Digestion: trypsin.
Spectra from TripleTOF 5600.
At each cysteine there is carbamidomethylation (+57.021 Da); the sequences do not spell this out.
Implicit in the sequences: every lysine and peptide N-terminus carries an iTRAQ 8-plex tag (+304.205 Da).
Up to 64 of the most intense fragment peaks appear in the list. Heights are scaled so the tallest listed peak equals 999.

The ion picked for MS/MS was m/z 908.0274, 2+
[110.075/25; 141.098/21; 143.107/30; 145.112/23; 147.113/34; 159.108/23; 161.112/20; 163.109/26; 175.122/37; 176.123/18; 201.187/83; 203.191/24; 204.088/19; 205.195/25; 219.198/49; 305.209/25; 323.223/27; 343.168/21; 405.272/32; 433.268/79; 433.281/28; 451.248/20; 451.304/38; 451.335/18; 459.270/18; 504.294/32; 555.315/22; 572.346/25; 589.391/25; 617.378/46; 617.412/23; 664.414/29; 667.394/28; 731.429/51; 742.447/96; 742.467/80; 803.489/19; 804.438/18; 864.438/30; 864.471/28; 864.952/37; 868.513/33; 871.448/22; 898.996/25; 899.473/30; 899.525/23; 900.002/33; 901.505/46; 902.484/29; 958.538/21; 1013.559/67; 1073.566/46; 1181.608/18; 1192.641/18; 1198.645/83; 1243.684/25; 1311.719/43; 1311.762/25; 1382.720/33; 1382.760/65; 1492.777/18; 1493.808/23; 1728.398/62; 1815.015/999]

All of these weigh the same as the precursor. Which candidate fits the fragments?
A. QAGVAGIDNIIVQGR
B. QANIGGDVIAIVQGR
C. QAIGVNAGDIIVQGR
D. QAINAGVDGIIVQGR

Choose D, QAINAGVDGIIVQGR. Matched b and y ions per candidate: 7 for A, 7 for B, 7 for C and 9 for D.

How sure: very strong
Fragment ions:
* 459.270 = y4
* 572.346 = y5 +I
* 742.447 = y7 +GI
* 1013.559 = y10 +GVD
* 1198.645 = y12 +NA
* 1311.719 = y13 +I
* 1382.760 = y14 +A
* 433.268 = b1 +Q
* 731.429 = b4 +AIN
* 1243.684 = b10
* 343.168 = y3-NH3
* 555.315 = y5-NH3
* 1181.608 = y12-NH3
* 405.272 = a1
* 589.391 = a3
* 1815.015 = p
* 305.209 = intact tag